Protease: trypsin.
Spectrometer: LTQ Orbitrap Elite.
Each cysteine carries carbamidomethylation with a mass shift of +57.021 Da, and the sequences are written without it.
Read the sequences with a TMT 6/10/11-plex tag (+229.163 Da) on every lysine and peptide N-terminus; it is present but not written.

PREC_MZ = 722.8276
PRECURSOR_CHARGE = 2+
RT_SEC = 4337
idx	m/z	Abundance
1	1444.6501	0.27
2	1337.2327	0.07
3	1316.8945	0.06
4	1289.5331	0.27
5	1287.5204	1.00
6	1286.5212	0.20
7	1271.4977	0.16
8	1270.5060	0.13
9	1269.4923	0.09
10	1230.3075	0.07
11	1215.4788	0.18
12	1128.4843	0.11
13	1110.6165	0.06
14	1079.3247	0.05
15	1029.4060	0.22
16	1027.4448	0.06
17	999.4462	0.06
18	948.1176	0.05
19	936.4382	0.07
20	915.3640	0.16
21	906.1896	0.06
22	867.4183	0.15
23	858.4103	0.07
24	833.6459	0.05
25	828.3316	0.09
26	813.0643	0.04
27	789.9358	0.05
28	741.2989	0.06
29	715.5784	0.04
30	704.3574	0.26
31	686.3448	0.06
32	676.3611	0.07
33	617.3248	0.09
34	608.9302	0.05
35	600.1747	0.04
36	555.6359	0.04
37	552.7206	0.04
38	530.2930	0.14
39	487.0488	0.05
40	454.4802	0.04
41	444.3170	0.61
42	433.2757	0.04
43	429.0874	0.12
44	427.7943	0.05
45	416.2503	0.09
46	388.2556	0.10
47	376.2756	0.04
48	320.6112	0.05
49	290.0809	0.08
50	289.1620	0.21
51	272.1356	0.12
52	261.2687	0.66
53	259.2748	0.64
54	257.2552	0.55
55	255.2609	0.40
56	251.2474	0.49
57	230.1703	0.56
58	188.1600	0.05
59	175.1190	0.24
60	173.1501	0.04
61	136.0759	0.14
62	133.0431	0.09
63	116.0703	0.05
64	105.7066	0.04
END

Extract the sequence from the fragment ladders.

At charge 2+, a precursor m/z of 722.8276 gives a neutral mass of 1443.641 Da.

y series | from C-terminus | start H2O + H+ (19.018):
y1 175.1190: +156.1012 = R
y2 289.1620: +114.0430 = N
y? 741.2989: +452.1369 = residues not identified by this step
y? 828.3316: +87.0327 = S
y? 915.3640: +87.0324 = S
y? 1029.4060: +114.0420 = N
Intact peptide (MH+) less the final y ion: 415.24 = W with the terminal +229.16

b series, reading in from the N-terminus, initial value a proton (1.007):
b1 416.2503: +415.2430 = W with the terminal +229.16
b2 530.2930: +114.0427 = N
b3 617.3248: +87.0318 = S
b4 704.3574: +87.0326 = S
b5 867.4183: +163.0609 = Y
b6 1027.4448: +160.0265 = C(+57.02)
What remains between the final b ion and the whole peptide (MH+, less water)? 399.19 = residues not identified by this step

Between the cleavages of b 1027.4448 and y 289.1620, by the precursor mass: 129.05 = E

Spectrum assigned to WNSSYCENR (calc. 1443.640 Da).

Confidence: 99%
Assigned peaks: immonium C(cam) 133.0431, immonium Y 136.0759, y1 175.1190, tag ion 230.1703, y2-NH3 272.1356, y2 289.1620, a1 388.2556, b1 416.2503, b2 530.2930, b3 617.3248, a4 676.3611, b4-H2O 686.3448, b4 704.3574, y5 741.2989, y6 828.3316, b5 867.4183, y7 915.3640, b6 1027.4448, y8 1029.4060, p 1444.6501